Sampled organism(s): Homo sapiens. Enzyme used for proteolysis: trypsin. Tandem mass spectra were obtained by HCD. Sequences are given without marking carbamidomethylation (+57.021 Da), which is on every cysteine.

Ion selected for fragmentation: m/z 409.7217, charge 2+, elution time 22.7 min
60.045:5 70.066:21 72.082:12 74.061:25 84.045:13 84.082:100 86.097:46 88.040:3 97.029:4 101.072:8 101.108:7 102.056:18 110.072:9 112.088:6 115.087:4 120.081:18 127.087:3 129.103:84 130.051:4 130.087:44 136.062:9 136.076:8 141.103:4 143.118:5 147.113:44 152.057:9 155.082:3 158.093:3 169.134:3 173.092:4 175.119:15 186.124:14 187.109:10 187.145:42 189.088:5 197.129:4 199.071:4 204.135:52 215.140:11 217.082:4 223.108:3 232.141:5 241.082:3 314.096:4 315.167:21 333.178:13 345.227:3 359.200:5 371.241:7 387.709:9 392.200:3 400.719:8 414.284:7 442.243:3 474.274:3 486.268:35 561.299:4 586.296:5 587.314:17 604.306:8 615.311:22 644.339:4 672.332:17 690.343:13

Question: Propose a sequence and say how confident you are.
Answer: TLRDEGK, probability 0.99

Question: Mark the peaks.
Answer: a1 (74.061) | imm E-18 (84.045) | imm K-17 (84.082) | imm L/I (86.097) | imm D (88.040) | imm K (101.108) | imm E (102.056) | imm R-17 (112.088) | y1-18 (129.103) | y1-17 (130.087) | y1 (147.113) | y2-18 (186.124) | y2-17 (187.109) | a2 (187.145) | b2-18 (197.129) | y2 (204.135) | b2 (215.140) | y3-18 (315.167) | y3 (333.178) | y6^2+ (359.200) | b3 (371.241) | prec-18^2+ (400.719) | b4 (486.268) | y5-18 (586.296) | a5 (587.314) | y5 (604.306) | b5 (615.311) | a6 (644.339) | b6 (672.332)

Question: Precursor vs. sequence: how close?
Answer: The error is -0.7 ppm, given a calculated m/z of 409.7220.

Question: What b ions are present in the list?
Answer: b2, b3, b4, b5 and b6.

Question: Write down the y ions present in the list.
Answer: y1, y2, y3, y5 and y6.

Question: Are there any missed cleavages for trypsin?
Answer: The peptide has 1, after R3.